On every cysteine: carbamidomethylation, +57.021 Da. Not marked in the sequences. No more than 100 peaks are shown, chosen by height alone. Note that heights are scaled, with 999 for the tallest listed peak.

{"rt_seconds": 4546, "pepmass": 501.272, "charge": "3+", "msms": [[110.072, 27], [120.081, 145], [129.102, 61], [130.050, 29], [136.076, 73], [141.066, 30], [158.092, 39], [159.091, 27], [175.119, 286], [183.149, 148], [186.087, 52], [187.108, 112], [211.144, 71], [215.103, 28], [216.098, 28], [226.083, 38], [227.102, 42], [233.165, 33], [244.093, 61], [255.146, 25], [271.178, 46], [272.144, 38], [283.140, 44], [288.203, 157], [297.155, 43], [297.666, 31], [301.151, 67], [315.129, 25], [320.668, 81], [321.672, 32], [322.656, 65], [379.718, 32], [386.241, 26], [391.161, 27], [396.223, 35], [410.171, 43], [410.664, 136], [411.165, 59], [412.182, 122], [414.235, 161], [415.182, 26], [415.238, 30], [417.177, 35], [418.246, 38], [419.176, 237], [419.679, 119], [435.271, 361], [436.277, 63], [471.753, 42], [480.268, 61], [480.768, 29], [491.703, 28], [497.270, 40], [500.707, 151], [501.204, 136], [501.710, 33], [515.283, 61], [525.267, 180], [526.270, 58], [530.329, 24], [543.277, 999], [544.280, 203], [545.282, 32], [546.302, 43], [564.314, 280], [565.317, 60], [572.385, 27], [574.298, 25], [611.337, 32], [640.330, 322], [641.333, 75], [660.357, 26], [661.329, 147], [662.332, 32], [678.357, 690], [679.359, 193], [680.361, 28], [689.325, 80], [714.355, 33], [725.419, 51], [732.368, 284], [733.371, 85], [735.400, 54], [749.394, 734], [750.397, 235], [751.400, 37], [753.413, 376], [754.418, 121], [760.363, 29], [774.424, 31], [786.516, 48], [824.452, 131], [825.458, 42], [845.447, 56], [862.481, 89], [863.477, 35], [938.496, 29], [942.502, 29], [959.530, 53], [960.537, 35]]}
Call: KGDLEPLANEFLR
Estimated confidence: very high
Runners-up: n/a
Intensity explained: 79%; Backbone bonds with an ion: 10 of 12
Ions assigned:
120.081,imm F
158.092,y1-NH3
175.119,y1
183.149,internal PL-CO
186.087,internal AN
211.144,internal PL
216.098,internal NE-CO
226.083,internal NE-H2O
227.102,internal EP
244.093,internal NE
271.178,y2-NH3
272.144,b5^2+
283.140,b3-H2O
288.203,y2
301.151,b3
315.129,internal ANE
320.668,b6^2+
386.241,a4
391.161,internal NEF
396.223,b4-H2O
414.235,b4
415.182,internal GDLE
415.238,b4 iso1
418.246,y3-NH3
435.271,y3
436.277,y3 iso1
471.753,y8-NH3^2+
480.268,y8^2+
480.768,y8^2+ iso1
515.283,a5
525.267,b5-H2O
526.270,b5-H2O iso1
543.277,b5
544.280,b5 iso1
545.282,b5 iso2
546.302,y4-H2O
564.314,y4
565.317,y4 iso1
640.330,b6
641.333,b6 iso1
661.329,y5-NH3
662.332,y5-NH3 iso1
678.357,y5
679.359,y5 iso1
680.361,y5 iso2
725.419,a7
732.368,y6-NH3
733.371,y6-NH3 iso1
735.400,b7-H2O
749.394,y6
750.397,y6 iso1
751.400,prec^2+
753.413,b7
754.418,b7 iso1
824.452,b8
825.458,b8 iso1
845.447,y7-NH3
862.481,y7
863.477,y7 iso1
938.496,b9
942.502,y8-NH3
959.530,y8
960.537,y8 iso1

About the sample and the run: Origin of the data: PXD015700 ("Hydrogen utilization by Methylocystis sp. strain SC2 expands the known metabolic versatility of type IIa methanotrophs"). The sample is from Methylocystis hydrogenophila. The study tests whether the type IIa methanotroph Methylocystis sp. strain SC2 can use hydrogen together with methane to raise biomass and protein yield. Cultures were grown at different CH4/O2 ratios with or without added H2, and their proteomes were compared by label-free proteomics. Sample details: strain: SC2; material: cells. Proteolysis: trypsin. Analysis was carried out on Q Exactive.